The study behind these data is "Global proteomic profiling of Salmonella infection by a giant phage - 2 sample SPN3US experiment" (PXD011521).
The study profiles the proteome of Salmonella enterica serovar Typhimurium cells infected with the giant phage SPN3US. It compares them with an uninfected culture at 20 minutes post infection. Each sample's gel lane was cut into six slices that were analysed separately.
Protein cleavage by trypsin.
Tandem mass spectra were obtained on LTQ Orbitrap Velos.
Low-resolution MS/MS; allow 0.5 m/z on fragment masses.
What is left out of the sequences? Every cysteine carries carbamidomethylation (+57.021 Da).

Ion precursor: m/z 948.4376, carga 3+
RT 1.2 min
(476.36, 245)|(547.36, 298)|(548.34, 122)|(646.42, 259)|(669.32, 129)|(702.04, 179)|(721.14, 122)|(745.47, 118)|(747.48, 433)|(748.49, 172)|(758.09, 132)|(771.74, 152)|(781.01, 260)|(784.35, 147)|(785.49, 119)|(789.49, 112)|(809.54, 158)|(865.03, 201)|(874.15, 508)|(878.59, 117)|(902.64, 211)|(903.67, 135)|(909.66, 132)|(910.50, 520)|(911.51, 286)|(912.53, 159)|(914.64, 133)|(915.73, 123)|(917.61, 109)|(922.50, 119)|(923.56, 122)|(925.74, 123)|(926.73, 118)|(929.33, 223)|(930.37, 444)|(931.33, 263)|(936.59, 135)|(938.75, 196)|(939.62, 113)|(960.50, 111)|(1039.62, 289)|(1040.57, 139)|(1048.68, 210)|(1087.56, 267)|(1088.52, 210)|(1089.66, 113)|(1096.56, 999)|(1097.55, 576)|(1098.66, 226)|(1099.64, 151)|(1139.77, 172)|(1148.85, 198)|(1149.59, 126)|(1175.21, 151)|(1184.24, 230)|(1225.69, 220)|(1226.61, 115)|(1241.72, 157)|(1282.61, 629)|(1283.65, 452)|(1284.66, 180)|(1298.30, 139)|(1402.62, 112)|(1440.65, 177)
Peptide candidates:
- HTLQQIDGFGGSFTEGAGVVFNSMSEK (prob. 90%)
Modifications: none | Backbone bonds with an ion: 2 of 26 | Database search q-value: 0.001 | Measured neutral mass: 2842.291 Da | Order not fixed by the main ion series: H1-T14, G16-K27
Fragment annotation:
y(17)++ or b(17)++	874.15
y(12)	1225.69
y(18)++ or b(18)++	902.64
b(17)-H2O++ or y(17)-H2O++	865.03
b(14)++	745.47
y(12) 13C	1226.61